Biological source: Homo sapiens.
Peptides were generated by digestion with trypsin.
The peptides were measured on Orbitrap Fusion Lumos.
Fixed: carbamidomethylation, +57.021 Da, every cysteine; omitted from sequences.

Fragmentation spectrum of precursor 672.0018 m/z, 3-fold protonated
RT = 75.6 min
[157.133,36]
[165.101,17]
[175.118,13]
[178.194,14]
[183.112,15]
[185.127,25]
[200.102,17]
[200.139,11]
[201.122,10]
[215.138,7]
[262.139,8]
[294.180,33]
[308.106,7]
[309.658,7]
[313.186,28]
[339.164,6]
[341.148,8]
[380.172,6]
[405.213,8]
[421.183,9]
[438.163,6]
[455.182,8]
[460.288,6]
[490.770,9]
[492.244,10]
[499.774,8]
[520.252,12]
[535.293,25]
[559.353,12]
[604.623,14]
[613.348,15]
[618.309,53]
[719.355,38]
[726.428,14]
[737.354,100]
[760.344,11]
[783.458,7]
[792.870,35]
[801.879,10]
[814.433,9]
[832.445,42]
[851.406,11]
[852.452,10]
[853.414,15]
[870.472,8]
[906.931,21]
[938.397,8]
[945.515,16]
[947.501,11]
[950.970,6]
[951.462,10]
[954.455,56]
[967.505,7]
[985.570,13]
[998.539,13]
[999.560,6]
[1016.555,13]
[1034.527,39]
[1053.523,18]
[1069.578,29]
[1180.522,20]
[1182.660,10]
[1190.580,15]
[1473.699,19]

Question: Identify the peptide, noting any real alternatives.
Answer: LAQVEPGEHVTGMELEFK
How sure: almost certain, 99%
Other candidates: n/a

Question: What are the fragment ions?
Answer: 737.354 is y13(2+) | 954.455 is y8 | 157.133 is a2 | 792.870 is y14-H2O(2+) | 294.180 is y2 | 313.186 is b3 | 185.127 is b2 | 906.931 is y16-NH3(2+) | 1473.699 is y13 | 1053.523 is y9 | 1190.580 is y10 | 853.414 is y7 | 520.252 is int. PGEHV | 851.406 is y15(2+) | 801.879 is y14(2+) | 421.183 is int. PGEH | 405.213 is y3-H2O
Another precursor seems to contribute: RPLM(ox)VLGSQALLTPTSADK, 3+, precursor 672.04. Ions: 262.139 is y2 | 613.348 is b5 | 618.309 is y6 | 719.355 is y7 | 726.428 is b6 | 998.539 is b9 | 1016.555 is y10 | 1069.578 is b10 | 1182.660 is b11